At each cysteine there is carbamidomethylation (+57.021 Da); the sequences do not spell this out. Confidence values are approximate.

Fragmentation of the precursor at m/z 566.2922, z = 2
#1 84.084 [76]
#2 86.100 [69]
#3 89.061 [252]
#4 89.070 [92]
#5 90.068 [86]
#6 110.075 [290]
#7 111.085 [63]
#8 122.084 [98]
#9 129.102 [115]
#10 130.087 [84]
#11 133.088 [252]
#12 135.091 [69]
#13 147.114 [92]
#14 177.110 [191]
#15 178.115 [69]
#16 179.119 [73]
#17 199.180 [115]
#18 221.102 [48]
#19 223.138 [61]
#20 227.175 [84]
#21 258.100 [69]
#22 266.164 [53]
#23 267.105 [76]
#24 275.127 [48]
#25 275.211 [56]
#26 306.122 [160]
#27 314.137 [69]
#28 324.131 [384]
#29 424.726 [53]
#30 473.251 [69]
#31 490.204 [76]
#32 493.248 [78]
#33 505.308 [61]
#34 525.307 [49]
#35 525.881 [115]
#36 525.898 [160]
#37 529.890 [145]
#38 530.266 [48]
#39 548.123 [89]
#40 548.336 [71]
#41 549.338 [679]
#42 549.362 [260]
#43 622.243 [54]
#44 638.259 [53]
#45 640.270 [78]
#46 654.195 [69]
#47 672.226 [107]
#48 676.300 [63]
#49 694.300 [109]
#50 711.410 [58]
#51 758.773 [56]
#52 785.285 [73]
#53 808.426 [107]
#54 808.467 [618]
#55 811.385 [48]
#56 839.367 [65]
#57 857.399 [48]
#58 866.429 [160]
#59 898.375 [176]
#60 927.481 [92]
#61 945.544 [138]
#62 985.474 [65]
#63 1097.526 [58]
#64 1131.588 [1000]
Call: GEHPSVSYKK, firm
Modifications: none
Monoisotopic mass: 1130.5720 Da
Intensity explained: 45%
Bond coverage: 7 of 9
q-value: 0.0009
From protein: Small ribosomal subunit protein bS1 (rpsA, P56008)
Observed mass: 1130.570 Da
Order taken from the database: G1-E2, S5-V6
Fragment ions:
y1 +K 147.114
y2 +K 275.211
y4 +SY 525.307
y6 +SV 711.410
y7 +P 808.467
y8 +H 945.544
y8^2 473.251
b3 +GEH 324.131
b7 694.300
b8 +Y 857.399
b9 +K 985.474
b9^2 493.248
y1-H2O 129.102
y1-NH3 130.087
y8-H2O 927.481
b3-H2O 306.122
b5-H2O 490.204
b7-H2O 676.300
b8-H2O 839.367
precursor 1131.588
imm. K-NH3 84.084
imm. H 110.075

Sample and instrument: Conditions of this sample: organism: Helicobacter pylori. Proteolysis: trypsin.